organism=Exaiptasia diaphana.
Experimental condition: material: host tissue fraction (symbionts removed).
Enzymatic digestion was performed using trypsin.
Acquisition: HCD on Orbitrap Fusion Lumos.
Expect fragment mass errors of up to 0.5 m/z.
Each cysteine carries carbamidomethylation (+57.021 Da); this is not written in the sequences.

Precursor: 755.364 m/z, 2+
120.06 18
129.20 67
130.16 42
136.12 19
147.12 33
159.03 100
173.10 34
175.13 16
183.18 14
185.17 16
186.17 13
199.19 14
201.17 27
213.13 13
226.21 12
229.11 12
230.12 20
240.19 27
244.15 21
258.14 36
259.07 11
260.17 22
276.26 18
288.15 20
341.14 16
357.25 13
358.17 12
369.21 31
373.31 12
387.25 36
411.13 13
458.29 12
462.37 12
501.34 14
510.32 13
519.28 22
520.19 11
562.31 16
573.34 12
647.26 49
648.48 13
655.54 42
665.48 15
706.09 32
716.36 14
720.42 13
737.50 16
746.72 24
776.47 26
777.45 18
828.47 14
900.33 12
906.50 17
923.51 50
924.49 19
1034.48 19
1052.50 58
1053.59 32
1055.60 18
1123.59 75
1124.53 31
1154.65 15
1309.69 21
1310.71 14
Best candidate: VTWAEFEKDQEK (99%)
Formula: C68H100N16O23
Calculated mass: 1508.7147 Da
Intensity explained: 65%
Cleavages seen: 10 of 11
Organism: Exaiptasia diaphana
Ions assigned: Imm-W (159.03), y9 (1123.59), y1-H2O (129.20), y8 (1052.50), y7 (923.51), y5 (647.26), y10^2 (655.54), b3 (387.25), y2-H2O (258.14), a2 (173.10), y1 (147.12), y11^2 (706.09), y8+i (1053.59), y9+i (1124.53), b3-H2O (369.21), b2 (201.17), y6 (776.47), y4 (519.28), y10 (1309.69), y7+i (924.49), y8-H2O (1034.48), y2 (276.26), Imm-F (120.06), y7-NH3 (906.50), y9^2 (562.31), b6-H2O (716.36), y10+i (1310.71), b2-H2O (183.18), y4-H2O (501.34), y7^2 (462.37), b4 (458.29)